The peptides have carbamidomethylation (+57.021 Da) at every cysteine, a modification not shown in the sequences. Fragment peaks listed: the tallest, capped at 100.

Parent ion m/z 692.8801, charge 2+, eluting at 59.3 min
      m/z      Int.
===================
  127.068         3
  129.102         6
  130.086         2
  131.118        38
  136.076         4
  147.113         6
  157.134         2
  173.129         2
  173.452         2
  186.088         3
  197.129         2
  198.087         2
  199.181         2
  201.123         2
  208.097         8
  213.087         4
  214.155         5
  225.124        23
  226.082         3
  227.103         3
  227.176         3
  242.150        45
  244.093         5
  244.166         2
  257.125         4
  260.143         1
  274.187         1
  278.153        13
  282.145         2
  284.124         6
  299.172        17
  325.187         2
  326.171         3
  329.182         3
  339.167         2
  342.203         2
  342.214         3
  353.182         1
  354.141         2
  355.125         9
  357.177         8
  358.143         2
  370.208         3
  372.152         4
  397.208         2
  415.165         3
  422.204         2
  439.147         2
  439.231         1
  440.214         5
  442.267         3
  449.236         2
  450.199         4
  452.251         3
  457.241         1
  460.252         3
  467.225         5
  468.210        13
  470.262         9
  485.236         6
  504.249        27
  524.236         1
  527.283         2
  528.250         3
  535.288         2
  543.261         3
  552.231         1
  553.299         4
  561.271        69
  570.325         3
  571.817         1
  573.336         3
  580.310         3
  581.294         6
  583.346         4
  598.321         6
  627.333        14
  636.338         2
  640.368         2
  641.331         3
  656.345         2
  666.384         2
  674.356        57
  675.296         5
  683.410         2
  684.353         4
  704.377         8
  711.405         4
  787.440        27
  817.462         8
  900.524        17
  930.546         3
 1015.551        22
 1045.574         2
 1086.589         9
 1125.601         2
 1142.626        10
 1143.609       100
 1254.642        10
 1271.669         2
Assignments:
1143.609	y11
561.271	y5
674.356	y6
242.150	b2
787.440	y7
504.249	y4
225.124	b2-NH3
1015.551	y9
900.524	y8
299.172	b3
627.333	y12-H2O²⁺
278.153	y2
468.210	b5-NH3
1254.642	y12-NH3
1086.589	y10
357.177	GADL internal
581.294	b6-NH3
485.236	b5
147.113	y1
598.321	b6
129.102	y1-H2O
284.124	GPE internal
244.093	GAD internal
214.155	a2
467.225	b5-H2O
711.405	b7
372.152	QGAD internal
257.125	QGA internal
186.088	QG internal
570.325	a6
370.208	b4
543.261	y5-H2O
580.310	b6-H2O
342.214	a4
227.176	LI internal
415.165	GPEM internal
227.103	PE internal
535.288	y10-NH3²⁺
397.208	LGPE internal
342.203	DLI internal
130.086	y1-NH3
358.143	PEM internal
199.181	LI-CO internal
656.345	y6-H2O
282.145	b3-NH3
683.410	a7
636.338	y12²⁺
1125.601	y11-H2O
1271.669	y12
353.182	b4-NH3
457.241	a5
260.143	y2-H2O
Possible sequences:
- LQGADLILGPEMK (confidence 99%)
PTMs: none | Monoisotopic mass: 1383.7432 Da | Precursor error: +1.8 ppm | Explained intensity: 75% | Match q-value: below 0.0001 | From protein: Carbamoyl phosphate synthase large chain (carB, A0AA86E1A4) | Location: 912-924 | Species: Sulfurospirillum multivorans | Residues the ladder does not order: P10-E11

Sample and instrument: The study's record names Sulfurospirillum multivorans and Sulfurospirillum cavolei NBRC 109482. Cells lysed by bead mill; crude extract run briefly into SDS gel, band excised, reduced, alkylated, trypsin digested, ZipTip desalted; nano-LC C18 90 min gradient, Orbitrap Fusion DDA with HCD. Recorded for this sample: material: cells; extract: crude extract, short SDS gel cleanup. The proteins were cleaved with trypsin. Data were collected with HCD fragmentation on Orbitrap Fusion.